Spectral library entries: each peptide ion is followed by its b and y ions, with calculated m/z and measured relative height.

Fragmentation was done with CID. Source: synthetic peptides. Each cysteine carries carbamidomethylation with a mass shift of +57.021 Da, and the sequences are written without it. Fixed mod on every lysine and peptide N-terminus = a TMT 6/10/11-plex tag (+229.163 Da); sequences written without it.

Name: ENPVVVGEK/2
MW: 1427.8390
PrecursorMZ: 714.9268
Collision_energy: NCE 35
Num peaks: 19
331.208 175 y4^2
359.213 487 b1
376.276 537 y1
380.742 12 y5^2
473.256 724 b2
505.318 112 y2
535.824 25 y8^2
562.340 837 y3
570.308 100 b3
661.408 724 y4
669.377 325 b4
760.477 362 y5
768.445 599 b5
859.545 100 y6
867.514 512 b6
924.535 112 b7
956.598 999 y7
1053.578 312 b8
1070.641 512 y8

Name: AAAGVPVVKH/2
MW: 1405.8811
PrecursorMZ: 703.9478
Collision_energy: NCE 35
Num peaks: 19
301.207 90 b1
372.244 130 b2
404.766 10 y5^2
443.282 150 b3
500.303 390 b4
513.335 120 y2
553.848 20 y9^2
599.371 889 b5
612.403 200 y3
626.413 629 b9^2
711.471 10 y4
795.493 100 b7
808.524 999 y5
894.561 60 b8
907.593 50 y6
964.614 170 y7
1035.651 90 y8
1106.688 110 y9
1251.819 110 b9

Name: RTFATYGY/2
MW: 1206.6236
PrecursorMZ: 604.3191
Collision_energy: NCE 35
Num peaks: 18
182.081 50 y1
239.103 120 y2
353.216 40 b4^2
386.271 100 b1
402.166 90 y3
403.740 210 b5^2
485.271 569 b6^2
487.319 10 b2
503.214 30 y4
513.782 999 b7^2
574.251 50 y5
634.387 40 b3
705.424 80 b4
721.319 30 y6
806.472 140 b5
822.367 10 y7
969.536 130 b6
1026.557 120 b7

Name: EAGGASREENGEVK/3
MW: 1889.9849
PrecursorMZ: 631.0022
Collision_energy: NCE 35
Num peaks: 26
331.208 102 y4^2
359.213 245 b1
376.276 367 y1
429.735 102 b7^2
430.250 143 b2
475.344 428 y2
487.271 61 b3
494.256 102 b8^2
544.293 245 b4
558.778 469 b9^2
595.322 143 y8^2
604.387 163 y3
615.330 530 b5
644.310 102 b11^2
661.408 306 y4
674.357 41 y10^2
702.362 204 b6
708.831 652 b12^2
731.378 265 y12^2
758.365 408 b13^2
766.897 999 y13^2
775.451 306 y5
858.463 469 b7
904.494 61 y6
1033.536 61 y7
1416.655 20 b12

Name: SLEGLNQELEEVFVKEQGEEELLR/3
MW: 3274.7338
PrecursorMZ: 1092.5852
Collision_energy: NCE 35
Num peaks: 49
317.202 76 b1
401.287 151 y3
430.286 182 b2
487.251 30 y8^2
530.330 242 y4
551.772 30 y9^2
559.329 469 b3
616.350 333 b4
659.372 303 y5
729.434 500 b5
730.401 348 y10^2
779.936 151 y11^2
788.415 76 y6
843.477 333 b6
845.436 409 y7
853.470 363 y12^2
903.004 333 y13^2
967.525 409 y14^2
971.536 288 b7
973.495 303 y8
1032.047 151 y15^2
1100.578 363 b8
1102.537 318 y9
1152.130 711 b16^2
1153.110 303 y17^2
1213.663 227 b9
1216.160 515 b17^2
1217.139 182 y18^2
1244.670 106 b18^2
1274.161 379 y19^2
1309.192 439 b19^2
1330.703 121 y20^2
1342.705 257 b10
1359.213 999 y21^2
1373.713 439 b20^2
1423.735 318 y22^2
1438.234 424 b21^2
1459.795 454 y10
1471.748 303 b11
1480.277 348 y23^2
1494.776 363 b22^2
1551.318 878 b23^2
1558.864 288 y11
1570.816 272 b12
1705.932 333 y12
1717.885 121 b13
1805.001 76 y13
1816.953 136 b14
1934.043 30 y14

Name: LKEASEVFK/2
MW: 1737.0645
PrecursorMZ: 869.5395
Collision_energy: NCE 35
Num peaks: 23
343.254 120 b1
376.231 70 y4^2
376.276 599 y1
450.800 20 b4^2
494.316 20 b5^2
523.344 759 y2
558.837 300 b6^2
608.371 190 b7^2
622.413 799 y3
681.905 130 b8^2
698.416 669 y8^2
700.512 559 b2
751.455 230 y4
829.555 879 b3
838.487 519 y5
900.592 320 b4
909.524 819 y6
987.624 210 b5
1038.567 529 y7
1116.667 999 b6
1215.735 799 b7
1362.803 659 b8
1395.825 340 y8

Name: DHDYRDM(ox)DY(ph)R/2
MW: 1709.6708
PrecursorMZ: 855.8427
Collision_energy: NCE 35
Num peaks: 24
345.197 390 b1
398.123 10 y5^2
418.149 999 y2
482.256 40 b2
516.241 10 b6^2
533.176 20 y3
557.705 20 y7^2
597.283 679 b3
615.218 30 y8^2
647.272 30 b8^2
680.211 240 y4
683.748 220 y9^2
760.346 220 b4
768.787 40 b9^2
795.238 170 y5
916.447 60 b5
951.339 30 y6
1031.474 280 b6
1114.402 380 y7
1178.510 20 b7
1229.429 190 y8
1293.537 809 b8
1366.488 270 y9
1536.566 50 b9

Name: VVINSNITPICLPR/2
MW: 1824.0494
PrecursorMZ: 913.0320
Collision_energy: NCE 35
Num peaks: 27
272.172 40 y2
329.239 519 b1
385.256 40 y3
428.307 669 b2
541.391 420 b3
542.303 70 y9^2
545.286 130 y4
585.819 10 y10^2
642.840 10 y11^2
655.434 300 b4
658.370 40 y5
699.382 20 y12^2
742.466 160 b5
755.423 779 y6
856.509 999 b6
969.593 659 b7
1070.641 659 b8
1083.598 270 y9
1167.693 10 b9
1170.630 400 y10
1280.778 100 b10
1284.673 759 y11
1397.757 619 y12
1440.808 70 b11
1496.825 659 y13
1553.892 90 b12
1650.945 40 b13

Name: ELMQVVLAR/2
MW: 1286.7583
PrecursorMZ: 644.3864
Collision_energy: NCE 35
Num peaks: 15
229.658 70 y4^2
246.156 30 y2
343.221 10 y6^2
359.240 400 y3
458.309 90 y4
472.297 260 b2
557.377 100 y5
603.337 190 b3
685.436 160 y6
731.396 440 b4
816.476 330 y7
830.464 559 b5
929.560 999 y8
1042.617 300 b7
1113.654 260 b8

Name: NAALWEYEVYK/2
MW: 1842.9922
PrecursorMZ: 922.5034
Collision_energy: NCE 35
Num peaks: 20
344.213 310 b1
376.276 340 y1
415.250 440 b2
486.287 889 b3
539.339 619 y2
599.371 999 b4
638.407 519 y3
767.450 350 y4
785.451 529 b5
914.493 739 b6
930.513 529 y5
1059.556 679 y6
1077.557 260 b7
1206.599 549 b8
1245.635 999 y7
1305.668 420 b9
1358.719 450 y8
1429.756 290 y9
1468.731 190 b10
1500.794 190 y10

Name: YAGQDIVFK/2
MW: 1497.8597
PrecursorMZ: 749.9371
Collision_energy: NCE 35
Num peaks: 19
376.276 400 y1
393.234 280 b1
464.271 240 b2
489.795 10 y6^2
518.305 10 y7^2
521.292 130 b3
523.344 539 y2
553.824 10 y8^2
622.413 340 y3
649.351 220 b4
735.497 879 y4
764.378 999 b5
850.524 240 y5
877.462 320 b6
976.530 350 b7
978.582 80 y6
1035.604 360 y7
1106.641 290 y8
1123.599 250 b8

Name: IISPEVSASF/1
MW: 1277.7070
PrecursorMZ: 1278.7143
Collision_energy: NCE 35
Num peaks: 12
456.338 390 b2
510.256 10 y5
543.370 689 b3
640.423 30 b4
736.351 190 y7
769.466 939 b5
823.383 70 y8
868.534 999 b6
936.467 50 y9
955.566 739 b7
1026.603 759 b8
1113.635 879 b9